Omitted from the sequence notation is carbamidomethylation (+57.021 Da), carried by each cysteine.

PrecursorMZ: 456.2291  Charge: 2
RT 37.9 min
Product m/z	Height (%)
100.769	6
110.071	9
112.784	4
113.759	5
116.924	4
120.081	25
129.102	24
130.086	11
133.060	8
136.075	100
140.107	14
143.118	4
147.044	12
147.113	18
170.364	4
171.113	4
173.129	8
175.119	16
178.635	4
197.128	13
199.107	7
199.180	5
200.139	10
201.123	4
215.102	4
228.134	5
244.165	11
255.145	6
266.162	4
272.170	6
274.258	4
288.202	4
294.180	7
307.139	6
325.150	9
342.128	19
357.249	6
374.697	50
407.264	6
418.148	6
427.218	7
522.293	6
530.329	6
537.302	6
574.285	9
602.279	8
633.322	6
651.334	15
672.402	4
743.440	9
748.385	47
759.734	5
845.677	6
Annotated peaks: y1+ +K = 147.113, y2+ +F = 294.180, y3+ +L = 407.264, y4+ +D = 522.293, y5+ +E = 651.334, y6+ +P = 748.385, y6++ = 374.697, y1-H2O+ = 129.102, y1-NH3+ = 130.086, y5-H2O+ = 633.322, PED internal = 342.128, PEDLF internal = 602.279, imm F = 120.081, imm Y = 136.075
Possible peptides:
1. YPEDLFK (99%)
Modified residues: none; Monoisotopic mass: 910.4436 Da; Cleavages seen: 6 of 6; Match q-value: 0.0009; Order taken from the database: none

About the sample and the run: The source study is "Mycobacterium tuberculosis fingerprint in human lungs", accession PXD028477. Species listed for the study: Homo sapiens and Mycobacterium tuberculosis H37Rv. Proof-of-concept study testing whether pulmonary tuberculosis can be diagnosed from exhaled breath condensate (EBC) by detecting Mycobacterium tuberculosis lipids, lipoarabinomannan and proteins. Label-free proteomics compared individual EBCs from smear-positive adult TB patients and culture- or smear-positive children with healthy adults, healthy children and adults with bacterial pneumonia, and followed some children during anti-TB treatment. Experimental condition: material: exhaled breath condensate; extract: total protein, trypsin digest. Enzymatic digestion was performed using trypsin. Instrument = Q Exactive HF-X.